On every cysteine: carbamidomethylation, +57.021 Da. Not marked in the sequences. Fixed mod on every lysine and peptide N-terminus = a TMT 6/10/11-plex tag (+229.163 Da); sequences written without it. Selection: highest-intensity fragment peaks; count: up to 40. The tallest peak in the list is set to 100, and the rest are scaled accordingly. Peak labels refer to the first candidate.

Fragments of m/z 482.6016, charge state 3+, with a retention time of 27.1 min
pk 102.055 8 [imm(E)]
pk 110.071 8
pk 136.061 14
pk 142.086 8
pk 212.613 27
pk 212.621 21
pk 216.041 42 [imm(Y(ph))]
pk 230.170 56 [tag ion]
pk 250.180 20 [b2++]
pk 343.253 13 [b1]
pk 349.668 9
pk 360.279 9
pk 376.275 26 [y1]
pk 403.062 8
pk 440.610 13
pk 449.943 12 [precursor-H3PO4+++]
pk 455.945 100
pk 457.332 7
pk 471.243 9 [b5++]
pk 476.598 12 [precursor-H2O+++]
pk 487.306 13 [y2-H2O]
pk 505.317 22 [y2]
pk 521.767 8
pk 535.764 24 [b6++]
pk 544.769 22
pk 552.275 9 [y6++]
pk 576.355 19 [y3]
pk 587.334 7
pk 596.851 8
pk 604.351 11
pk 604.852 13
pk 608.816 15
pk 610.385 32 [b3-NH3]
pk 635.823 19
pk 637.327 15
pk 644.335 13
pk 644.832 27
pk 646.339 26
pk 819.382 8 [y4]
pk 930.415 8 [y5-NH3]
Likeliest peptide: LRQY[+79.9663]AEK, 99%
Modifications: phosphorylation on Y4; Mass error: -1.1 ppm; Bonds covered: 6 of 6; From protein: Elongation factor 1-delta (EEF1D, P29692); Taxon: Homo sapiens

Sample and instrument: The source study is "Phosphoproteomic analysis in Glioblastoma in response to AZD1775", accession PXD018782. The sample is from Homo sapiens. Recorded for this sample: strain: patient-derived xenograft line GBM12; material: glioblastoma xenograft tumour tissue; health: glioblastoma; method: TMT10plex labelling. Digested with trypsin. The method of fragmentation was HCD.